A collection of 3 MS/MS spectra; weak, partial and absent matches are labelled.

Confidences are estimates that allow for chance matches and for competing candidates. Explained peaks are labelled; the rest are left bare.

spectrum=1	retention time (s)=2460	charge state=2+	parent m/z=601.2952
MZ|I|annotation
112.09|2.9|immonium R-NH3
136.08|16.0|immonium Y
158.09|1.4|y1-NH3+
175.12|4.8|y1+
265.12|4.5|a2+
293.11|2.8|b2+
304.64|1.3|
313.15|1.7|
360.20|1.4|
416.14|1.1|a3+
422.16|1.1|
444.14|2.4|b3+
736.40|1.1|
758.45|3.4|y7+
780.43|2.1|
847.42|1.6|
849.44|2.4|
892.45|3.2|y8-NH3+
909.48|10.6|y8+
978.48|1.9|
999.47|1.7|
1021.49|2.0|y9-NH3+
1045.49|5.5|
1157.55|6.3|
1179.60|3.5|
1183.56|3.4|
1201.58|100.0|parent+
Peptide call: YEELQITAGR plus a sodium ion in place of a proton (+21.982 Da), site not determined
ID confidence: uncertain

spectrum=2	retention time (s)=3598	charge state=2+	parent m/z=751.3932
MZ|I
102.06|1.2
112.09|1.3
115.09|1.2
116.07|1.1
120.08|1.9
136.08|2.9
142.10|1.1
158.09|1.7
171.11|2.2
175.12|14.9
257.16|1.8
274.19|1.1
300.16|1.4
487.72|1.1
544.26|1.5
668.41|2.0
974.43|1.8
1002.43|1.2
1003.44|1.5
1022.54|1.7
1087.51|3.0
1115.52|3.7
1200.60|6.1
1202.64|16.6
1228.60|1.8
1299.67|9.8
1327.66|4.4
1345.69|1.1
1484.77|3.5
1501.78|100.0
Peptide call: none found

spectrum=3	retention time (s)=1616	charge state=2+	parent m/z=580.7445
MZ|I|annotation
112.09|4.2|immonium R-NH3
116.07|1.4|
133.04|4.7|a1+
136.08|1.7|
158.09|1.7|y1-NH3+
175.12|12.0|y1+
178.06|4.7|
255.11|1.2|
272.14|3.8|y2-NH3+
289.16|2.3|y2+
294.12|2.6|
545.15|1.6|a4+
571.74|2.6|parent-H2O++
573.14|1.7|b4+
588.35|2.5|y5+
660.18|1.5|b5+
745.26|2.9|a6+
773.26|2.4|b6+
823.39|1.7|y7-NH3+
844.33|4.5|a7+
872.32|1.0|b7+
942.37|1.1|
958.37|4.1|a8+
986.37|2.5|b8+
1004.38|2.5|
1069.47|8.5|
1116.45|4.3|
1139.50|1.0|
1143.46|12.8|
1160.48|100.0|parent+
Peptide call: C[Carbamidomethyl]C[Carbamidomethyl]TESLVNR, carrying a sodium ion in place of a proton (+21.982 Da) at an undetermined site
ID confidence: probable

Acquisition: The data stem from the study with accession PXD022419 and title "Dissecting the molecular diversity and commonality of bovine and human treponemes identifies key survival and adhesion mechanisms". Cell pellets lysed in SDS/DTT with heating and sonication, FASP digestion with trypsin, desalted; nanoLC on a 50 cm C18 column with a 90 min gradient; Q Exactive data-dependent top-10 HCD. The sample: material: cell pellet. Enzymatic digestion was performed using trypsin. Instrument of acquisition: Q Exactive.